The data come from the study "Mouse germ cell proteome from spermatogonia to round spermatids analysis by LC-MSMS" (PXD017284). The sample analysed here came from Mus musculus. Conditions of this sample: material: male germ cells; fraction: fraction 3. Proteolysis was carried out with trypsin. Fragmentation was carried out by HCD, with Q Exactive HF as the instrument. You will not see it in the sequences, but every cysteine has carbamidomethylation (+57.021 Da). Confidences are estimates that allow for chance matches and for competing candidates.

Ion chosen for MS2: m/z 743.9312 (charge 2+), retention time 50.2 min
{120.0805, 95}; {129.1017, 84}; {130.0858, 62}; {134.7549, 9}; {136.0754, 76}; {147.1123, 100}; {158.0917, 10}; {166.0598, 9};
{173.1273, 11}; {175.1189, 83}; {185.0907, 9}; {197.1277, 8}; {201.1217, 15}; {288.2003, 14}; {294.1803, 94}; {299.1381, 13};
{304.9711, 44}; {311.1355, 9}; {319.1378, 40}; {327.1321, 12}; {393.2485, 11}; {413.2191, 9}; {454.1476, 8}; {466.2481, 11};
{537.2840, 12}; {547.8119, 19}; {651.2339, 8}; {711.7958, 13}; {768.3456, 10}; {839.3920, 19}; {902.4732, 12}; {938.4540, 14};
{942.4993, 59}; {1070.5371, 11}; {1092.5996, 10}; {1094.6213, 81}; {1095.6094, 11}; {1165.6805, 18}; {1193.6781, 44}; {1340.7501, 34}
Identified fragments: 120.0805 = imm F | 129.1017 = y1-H2O | 130.0858 = y1-NH3 | 147.1123 = y1 | 294.1803 = y2 | 393.2485 = y3 | 547.8119 = b9^2+ | 1094.6213 = b9 | 1193.6781 = b10 | 1340.7501 = b11
Ranking: {"KVLRPEELEVFK": "90%"}
PTMs: none
Elemental formula: C69H115N17O19
Calculated monoisotopic mass: 1485.8555 Da
Error: -5.2 ppm
Explained intensity: 51%
Bond coverage: 3 of 11
Protein match: Bifunctional methylenetetrahydrofolate dehydrogenase/cyclohydrolase, mitochondrial (Mthfd2, P18155)
Protein positions: 330-341
Species: Mus musculus
Neutral mass: 1485.848 Da